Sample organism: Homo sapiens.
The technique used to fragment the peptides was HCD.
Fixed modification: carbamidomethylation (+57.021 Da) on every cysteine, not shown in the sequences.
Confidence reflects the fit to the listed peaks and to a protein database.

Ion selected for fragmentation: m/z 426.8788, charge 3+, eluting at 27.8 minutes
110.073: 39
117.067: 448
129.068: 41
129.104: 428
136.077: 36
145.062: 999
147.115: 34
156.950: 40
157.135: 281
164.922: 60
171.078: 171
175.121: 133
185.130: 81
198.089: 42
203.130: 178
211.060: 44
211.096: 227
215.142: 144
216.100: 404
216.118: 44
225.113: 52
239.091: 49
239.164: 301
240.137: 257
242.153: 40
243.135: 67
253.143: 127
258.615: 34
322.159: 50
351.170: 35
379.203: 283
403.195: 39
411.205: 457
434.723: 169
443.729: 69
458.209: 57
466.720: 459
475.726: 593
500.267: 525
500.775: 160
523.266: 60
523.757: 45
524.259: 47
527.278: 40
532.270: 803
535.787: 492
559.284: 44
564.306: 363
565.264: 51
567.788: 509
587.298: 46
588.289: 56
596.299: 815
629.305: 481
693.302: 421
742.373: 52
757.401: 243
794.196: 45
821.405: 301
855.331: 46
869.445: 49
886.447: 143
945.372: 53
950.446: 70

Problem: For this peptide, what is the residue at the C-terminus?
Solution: R (arginine).

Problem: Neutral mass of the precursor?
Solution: Applying (m/z − 1.00728) × 3 yields 1277.615 Da.

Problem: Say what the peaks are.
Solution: 145.062 [b2], 596.299 [y10²⁺], 532.270 [y8²⁺], 475.726 [y7²⁺], 500.267 [y8-CH4SO²⁺], 567.788 [y9²⁺], 535.787 [y9-CH4SO²⁺], 629.305 [y5-CH4SO], 466.720 [y7-H2O²⁺], 411.205 [y6²⁺], 117.067 [a2], 693.302 [y5], 216.100 [b3], 821.405 [y6], 379.203 [y6-CH4SO²⁺], 157.135 [int(AL-CO)], 757.401 [y6-CH4SO], 215.142 [int(LE-CO)], 886.447 [y7-CH4SO], 175.121 [y1], 185.130 [int(AL)], 950.446 [y7], 443.729 [y7-CH4SO²⁺], 243.135 [int(LE)], 523.266 [y8-H2O²⁺], 322.159 [y2], 524.259 [y8-NH3²⁺ M+1], 587.298 [y10-H2O²⁺], 523.757 [y8-NH3²⁺], 198.089 [b3-H2O], 129.068 [int(GA)], 242.153 [int(GAL)]

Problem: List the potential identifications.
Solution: SGALEKENQM(+15.99)R [very strong, 99%]

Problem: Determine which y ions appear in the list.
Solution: y1, y2, y5, y6, y7, y8, y9 and y10.

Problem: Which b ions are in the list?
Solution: b2 and b3.

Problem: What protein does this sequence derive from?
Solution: Heme oxygenase 2 (HMOX2, P30519), residues 19 to 29.

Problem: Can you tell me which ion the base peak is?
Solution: Ion b2 is the peak at m/z 145.062: the first 2 residues (SG), charge 1+.